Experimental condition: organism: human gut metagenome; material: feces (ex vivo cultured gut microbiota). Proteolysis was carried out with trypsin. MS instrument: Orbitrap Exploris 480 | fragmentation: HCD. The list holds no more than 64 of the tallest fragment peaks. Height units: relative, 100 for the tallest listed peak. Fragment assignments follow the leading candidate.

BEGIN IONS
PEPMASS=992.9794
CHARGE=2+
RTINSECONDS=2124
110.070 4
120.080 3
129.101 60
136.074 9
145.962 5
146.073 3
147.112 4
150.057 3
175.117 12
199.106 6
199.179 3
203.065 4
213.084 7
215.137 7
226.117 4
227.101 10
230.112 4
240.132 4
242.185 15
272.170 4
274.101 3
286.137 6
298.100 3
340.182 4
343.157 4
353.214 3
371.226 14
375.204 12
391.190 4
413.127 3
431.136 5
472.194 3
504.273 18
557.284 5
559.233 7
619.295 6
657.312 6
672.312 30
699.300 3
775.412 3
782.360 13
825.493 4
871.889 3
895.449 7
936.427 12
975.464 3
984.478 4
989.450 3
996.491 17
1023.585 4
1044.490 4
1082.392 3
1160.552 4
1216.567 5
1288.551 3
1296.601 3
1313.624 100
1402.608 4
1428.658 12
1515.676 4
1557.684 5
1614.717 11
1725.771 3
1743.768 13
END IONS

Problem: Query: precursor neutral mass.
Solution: It is 1983.944 Da, since (m/z − 1.00728) × 2 gives that value.

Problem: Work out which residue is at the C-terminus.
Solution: Arginine, i.e. R.

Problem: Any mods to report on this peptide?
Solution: Negative.

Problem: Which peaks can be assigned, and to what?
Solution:
175.117: y1 +R
391.190: y3 +SE
504.273: y4 +L
619.295: y5 +D
782.360: y6 +Y
895.449: y7 +L
996.491: y8 +T
1216.567: y10 +GY
1313.624: y11 +P
657.312: y11++
1428.658: y12 +D
1557.684: y13 +E
1614.717: y14 +G
1743.768: y15 +E
936.427: y16++ +K
242.185: b2 +LK
371.226: b3 +E
557.284: b5 +GE
672.312: b6 +D
989.450: b9 +PGY
1296.601: y11-NH3
353.214: b3-H2O
213.084: internal DP
215.137: internal TL
431.136: internal EGED
136.074: immonium Y

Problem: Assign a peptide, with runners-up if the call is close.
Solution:
1. LKEGEDPGYTLYDLSER (near certain, 99%)
Another precursor seems to contribute: ELPELNDEYVAANSEYK (2+), giving y1 147.112, b3 340.182, y9 1044.490, y11 1288.551, y12 1402.608, y13 1515.676